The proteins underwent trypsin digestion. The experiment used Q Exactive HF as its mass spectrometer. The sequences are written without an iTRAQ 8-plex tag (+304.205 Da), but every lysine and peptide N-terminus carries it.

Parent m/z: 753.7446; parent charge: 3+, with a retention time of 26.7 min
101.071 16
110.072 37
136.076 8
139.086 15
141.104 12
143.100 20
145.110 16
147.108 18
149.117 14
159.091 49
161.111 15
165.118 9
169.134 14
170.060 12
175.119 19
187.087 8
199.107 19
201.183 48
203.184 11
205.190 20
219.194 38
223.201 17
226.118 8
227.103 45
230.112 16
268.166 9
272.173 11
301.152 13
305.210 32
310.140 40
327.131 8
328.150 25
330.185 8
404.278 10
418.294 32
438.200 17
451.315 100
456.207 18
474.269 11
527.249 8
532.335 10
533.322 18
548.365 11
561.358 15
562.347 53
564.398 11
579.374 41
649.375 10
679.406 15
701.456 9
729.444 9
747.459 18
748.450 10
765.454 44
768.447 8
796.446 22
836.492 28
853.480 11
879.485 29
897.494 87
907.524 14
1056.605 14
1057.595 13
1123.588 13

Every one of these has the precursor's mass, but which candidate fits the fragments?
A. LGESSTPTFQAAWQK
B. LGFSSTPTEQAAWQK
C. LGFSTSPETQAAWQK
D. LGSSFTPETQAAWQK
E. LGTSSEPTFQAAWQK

It's D: LGSSFTPETQAAWQK.

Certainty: high, 99%
Fragment annotation:
y1: 451.32
b6: 897.49
b3: 562.35
imm. W: 159.09
y3: 765.45
y2: 579.37
TPE-H2O internal: 310.14
b1: 418.29
tag ion: 305.21
b6-H2O: 879.49
y4: 836.49
TPE internal: 328.15
b5: 796.45
PETQ internal: 456.21
imm. Q: 101.07
y5: 907.52
b8: 1123.59
b4: 649.38
a5: 768.45